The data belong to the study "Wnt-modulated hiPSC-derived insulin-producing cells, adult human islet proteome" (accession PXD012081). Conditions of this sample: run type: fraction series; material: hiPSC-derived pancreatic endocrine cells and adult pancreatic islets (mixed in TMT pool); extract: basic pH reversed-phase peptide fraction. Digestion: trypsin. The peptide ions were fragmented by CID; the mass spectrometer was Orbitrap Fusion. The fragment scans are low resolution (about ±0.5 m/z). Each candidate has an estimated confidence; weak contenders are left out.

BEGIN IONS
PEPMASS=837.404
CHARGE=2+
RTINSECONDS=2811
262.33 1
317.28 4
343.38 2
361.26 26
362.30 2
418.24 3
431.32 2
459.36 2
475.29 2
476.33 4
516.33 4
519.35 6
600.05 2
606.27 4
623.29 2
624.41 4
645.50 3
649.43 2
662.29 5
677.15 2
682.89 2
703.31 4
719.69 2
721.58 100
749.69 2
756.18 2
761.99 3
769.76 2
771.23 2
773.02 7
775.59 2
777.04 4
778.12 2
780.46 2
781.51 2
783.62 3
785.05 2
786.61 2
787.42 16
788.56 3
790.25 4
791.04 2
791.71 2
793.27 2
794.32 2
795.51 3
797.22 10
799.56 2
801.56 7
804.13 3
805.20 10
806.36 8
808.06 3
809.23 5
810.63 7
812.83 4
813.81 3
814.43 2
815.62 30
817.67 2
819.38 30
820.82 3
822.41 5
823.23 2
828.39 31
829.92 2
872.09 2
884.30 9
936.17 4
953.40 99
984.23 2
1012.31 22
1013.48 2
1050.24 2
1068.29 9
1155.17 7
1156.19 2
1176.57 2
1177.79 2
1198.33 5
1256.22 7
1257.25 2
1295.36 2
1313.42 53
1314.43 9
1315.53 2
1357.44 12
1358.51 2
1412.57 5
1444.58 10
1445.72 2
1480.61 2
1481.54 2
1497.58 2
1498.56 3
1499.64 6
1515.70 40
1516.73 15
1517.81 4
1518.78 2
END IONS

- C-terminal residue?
  R, that is, arginine.

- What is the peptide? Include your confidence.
  (tmt)-STTSDYQWDVSR (prob. 99%)

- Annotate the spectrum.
  361.26 (y3); 362.30 (y3 isotope); 418.24 (b2); 606.27 (b4); 662.29 (y5); 703.31 (b5-H2O); 790.25 (y6); 828.39 (precursor-H2O^2+); 884.30 (b6); 936.17 (y7-NH3); 953.40 (y7); 1012.31 (b7); 1013.48 (b7 isotope); 1050.24 (y8-H2O); 1068.29 (y8); 1198.33 (b8); 1295.36 (b9-H2O); 1313.42 (b9); 1314.43 (b9 isotope); 1357.44 (y11); 1358.51 (y11 isotope); 1412.57 (b10); 1481.54 (b11-H2O); 1499.64 (b11)

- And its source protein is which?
  Protein LYRIC (MTDH, Q86UE4), residues 359 to 370.

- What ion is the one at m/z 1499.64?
  At m/z 1499.64: b11, corresponding to the first 11 residues (STTSDYQWDVS), charge 1+.

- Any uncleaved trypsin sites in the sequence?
  None were missed.

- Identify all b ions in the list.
  b2, b4, b6, b7, b8, b9, b10 and b11.